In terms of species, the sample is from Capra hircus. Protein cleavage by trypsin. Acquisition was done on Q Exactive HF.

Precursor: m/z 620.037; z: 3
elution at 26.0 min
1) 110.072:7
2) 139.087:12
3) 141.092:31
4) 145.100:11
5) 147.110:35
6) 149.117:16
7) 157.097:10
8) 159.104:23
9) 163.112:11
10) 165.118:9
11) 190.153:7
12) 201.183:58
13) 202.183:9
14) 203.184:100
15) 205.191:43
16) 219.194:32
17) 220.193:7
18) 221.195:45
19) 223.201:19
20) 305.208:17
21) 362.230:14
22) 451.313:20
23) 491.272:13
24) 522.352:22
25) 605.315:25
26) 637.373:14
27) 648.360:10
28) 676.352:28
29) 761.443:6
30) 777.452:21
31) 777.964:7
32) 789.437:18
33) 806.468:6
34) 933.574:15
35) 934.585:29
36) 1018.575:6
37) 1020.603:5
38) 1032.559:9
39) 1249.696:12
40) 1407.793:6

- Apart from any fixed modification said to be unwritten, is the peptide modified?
  Yes. To be listed: an iTRAQ 8-plex tag on the N-terminus, an iTRAQ 8-plex tag on K6 and an iTRAQ 8-plex tag on K9.

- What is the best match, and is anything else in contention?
  1) [iTRAQ8plex]-GENALK[iTRAQ8plex]DAK[iTRAQ8plex] (high, 90%)

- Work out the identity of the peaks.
  305.21 (tag ion); 362.23 (b(1)+); 451.31 (y(1)+); 491.27 (b(2)+); 522.35 (y(2)+); 605.32 (b(3)+); 637.37 (y(3)+); 648.36 (a(4)+); 676.35 (b(4)+); 761.44 (a(5)+); 789.44 (b(5)+); 1407.79 (b(8)+)

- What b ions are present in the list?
  b1, b2, b3, b4, b5 and b8.